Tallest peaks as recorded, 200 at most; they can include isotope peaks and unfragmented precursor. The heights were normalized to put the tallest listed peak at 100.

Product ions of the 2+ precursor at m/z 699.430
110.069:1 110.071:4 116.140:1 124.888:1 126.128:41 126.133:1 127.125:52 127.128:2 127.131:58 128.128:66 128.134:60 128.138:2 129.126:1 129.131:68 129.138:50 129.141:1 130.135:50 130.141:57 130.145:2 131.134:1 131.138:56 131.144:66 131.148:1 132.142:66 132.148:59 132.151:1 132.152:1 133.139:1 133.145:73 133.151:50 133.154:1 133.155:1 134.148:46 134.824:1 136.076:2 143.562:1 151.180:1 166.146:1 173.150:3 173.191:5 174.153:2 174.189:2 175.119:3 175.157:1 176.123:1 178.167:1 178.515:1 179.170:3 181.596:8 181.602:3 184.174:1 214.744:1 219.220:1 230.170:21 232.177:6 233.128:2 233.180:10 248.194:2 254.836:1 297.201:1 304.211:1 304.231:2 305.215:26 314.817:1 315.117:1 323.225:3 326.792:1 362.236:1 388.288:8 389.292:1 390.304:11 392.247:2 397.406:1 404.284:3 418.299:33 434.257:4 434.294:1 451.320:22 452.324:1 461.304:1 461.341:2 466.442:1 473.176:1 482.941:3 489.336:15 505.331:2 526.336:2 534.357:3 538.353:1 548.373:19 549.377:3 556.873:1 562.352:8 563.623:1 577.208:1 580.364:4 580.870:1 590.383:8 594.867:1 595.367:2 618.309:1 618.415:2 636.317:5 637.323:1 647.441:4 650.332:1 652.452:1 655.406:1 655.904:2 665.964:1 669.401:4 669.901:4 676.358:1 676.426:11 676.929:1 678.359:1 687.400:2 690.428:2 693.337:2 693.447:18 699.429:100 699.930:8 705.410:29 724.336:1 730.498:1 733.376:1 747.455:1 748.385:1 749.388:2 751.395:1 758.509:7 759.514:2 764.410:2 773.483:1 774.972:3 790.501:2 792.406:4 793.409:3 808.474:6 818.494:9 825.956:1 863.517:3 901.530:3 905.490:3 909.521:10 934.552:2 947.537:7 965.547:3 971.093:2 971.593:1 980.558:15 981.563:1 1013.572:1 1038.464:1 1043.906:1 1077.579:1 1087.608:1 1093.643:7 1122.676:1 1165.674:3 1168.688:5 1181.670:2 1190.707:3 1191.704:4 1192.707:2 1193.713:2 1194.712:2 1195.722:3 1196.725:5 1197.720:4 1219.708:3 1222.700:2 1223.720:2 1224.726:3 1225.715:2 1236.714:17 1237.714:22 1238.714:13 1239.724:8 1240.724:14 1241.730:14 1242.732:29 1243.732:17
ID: (tmtpro)-LATDLT(fo)K(tmtpro)
Confidence: 0.90
Alternatives: none close
Modified residues: a TMTpro tag on the N-terminus, formylation on T6 and a TMTpro tag on K7
Formula: C50[13C]14H110N10[15N]4O19
Explained intensity: 74%
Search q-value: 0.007
Protein: Albumin (Alb, P07724)
Protein's organism: Mus musculus
Marked peaks: {"126.128": "reporter ion", "126.133": "reporter ion", "127.125": "reporter ion", "127.128": "reporter ion", "127.131": "reporter ion", "128.128": "reporter ion", "128.134": "reporter ion", "128.138": "reporter ion", "129.126": "reporter ion", "129.131": "reporter ion", "129.138": "reporter ion", "129.141": "reporter ion", "130.135": "reporter ion", "130.141": "reporter ion", "130.145": "reporter ion", "131.134": "reporter ion", "131.138": "reporter ion", "131.144": "reporter ion", "131.148": "reporter ion", "132.142": "reporter ion", "132.148": "reporter ion", "132.151": "reporter ion", "132.152": "reporter ion", "133.139": "reporter ion", "133.145": "reporter ion", "133.151": "reporter ion", "133.154": "reporter ion", "133.155": "reporter ion", "134.148": "reporter ion", "305.215": "tag ion", "390.304": "a1+", "418.299": "b1+", "434.294": "y1-NH3+", "451.320": "y1+", "452.324": "y1+ isotope", "461.341": "a2+", "489.336": "b2+", "562.352": "y2-H2O+", "580.364": "y2+", "590.383": "b3+", "676.426": "y3-NH3+", "687.400": "b4-H2O+", "690.428": "precursor-H2O++", "693.447": "y3+", "699.429": "precursor++", "699.930": "precursor++ isotope", "705.410": "b4+", "790.501": "a5+", "808.474": "y4+", "818.494": "b5+", "909.521": "y5+", "947.537": "b6+", "980.558": "y6+", "981.563": "y6+ isotope"}

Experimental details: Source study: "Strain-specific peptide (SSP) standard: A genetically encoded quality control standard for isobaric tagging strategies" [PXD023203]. organism=Mus musculus. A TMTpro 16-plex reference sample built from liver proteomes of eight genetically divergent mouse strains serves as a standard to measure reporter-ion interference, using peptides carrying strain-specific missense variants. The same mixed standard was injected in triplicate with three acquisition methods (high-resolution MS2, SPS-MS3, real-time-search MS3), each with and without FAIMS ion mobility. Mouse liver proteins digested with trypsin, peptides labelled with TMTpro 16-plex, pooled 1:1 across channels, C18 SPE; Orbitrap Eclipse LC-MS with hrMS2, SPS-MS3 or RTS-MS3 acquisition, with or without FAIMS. The sample: material: liver; mixed channels: liver from 8 mouse strains (129S1/SvImJ, A/J, C57BL/6J, CAST/EiJ, NOD/ShiLtJ, NZO/HlLtJ, PWK/PhJ, WSB/EiJ). Cleaved with trypsin. Instrument = Orbitrap Eclipse; fragmentation = HCD.